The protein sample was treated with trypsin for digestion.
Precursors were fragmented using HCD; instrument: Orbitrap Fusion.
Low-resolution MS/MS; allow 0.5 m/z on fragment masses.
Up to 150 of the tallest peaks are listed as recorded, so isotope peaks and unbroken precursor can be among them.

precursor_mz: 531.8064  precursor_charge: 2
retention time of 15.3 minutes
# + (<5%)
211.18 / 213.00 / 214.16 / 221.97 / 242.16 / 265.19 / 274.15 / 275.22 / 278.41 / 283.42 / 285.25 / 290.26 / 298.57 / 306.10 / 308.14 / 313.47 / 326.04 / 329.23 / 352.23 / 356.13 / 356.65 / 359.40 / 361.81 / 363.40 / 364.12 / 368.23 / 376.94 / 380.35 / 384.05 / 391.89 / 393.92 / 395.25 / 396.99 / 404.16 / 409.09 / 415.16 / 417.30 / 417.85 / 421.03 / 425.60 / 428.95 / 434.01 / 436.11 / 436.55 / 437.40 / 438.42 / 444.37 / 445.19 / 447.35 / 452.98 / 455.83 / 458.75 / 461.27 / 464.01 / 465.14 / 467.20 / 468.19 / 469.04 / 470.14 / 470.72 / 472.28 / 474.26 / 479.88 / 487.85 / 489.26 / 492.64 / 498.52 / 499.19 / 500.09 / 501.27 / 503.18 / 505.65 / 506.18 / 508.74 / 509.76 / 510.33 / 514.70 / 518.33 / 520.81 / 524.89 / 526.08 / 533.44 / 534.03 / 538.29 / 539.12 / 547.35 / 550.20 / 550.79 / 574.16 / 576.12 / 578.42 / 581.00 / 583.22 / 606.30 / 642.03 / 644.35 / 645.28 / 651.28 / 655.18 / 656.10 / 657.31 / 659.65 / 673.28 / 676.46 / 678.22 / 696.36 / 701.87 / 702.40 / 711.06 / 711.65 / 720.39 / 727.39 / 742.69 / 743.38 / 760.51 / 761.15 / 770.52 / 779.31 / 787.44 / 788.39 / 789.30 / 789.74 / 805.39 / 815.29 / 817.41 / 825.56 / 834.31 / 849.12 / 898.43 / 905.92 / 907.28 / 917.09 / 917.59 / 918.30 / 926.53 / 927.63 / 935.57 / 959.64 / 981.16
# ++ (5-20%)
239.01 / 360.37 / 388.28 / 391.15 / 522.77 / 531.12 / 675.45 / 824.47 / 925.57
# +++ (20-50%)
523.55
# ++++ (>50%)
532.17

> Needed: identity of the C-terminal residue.
Lysine, symbol K.

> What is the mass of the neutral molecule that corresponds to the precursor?
Neutral mass = 2 × (m/z − 1.00728) = 1061.598 Da.

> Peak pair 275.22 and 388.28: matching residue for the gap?
The gap comes to 113.06. The residue that fits is leucine or isoleucine (L/I), residue mass 113.08.

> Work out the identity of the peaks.
y2 +KK at 275.22 | y3 +I at 388.28 | y7 at 824.47 | y8 +T at 925.57 | b2 +HT at 239.01 | b3 +I at 352.23 | b4 +H at 489.26 | b6 +GE at 675.45 | b7 +I at 788.39 | b8²⁺ +K at 458.75 | p-H2O²⁺ at 522.77 | b6+i at 676.46 | b7+i at 789.30 | y7+i at 825.56 | y8+i at 926.53

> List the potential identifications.
* HTIHGEIKK | 0.99

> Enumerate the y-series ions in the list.
y2, y3, y7 and y8.

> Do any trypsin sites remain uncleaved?
The chain stayed uncut after K8, which makes 1.